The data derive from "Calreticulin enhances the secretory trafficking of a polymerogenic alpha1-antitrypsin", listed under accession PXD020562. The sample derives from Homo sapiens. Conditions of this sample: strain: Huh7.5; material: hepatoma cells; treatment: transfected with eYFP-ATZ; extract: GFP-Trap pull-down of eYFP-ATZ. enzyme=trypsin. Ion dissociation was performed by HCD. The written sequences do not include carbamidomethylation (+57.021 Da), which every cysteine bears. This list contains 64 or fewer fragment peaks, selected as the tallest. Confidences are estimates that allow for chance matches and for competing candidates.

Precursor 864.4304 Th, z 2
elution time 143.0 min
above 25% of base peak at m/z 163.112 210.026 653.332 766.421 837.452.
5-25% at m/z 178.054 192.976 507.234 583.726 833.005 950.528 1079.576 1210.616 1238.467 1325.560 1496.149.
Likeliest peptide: TSITDMELALPDFFK
Reliability: 90%
Formula: C79H122N16O25S | Precursor mass error: -1.5 ppm | Species: Homo sapiens
Ion assignments:
653.332,y5
766.421,y6 +L
837.452,y7 +A
950.528,y8 +L
1079.576,y9 +E
1210.616,y10 +M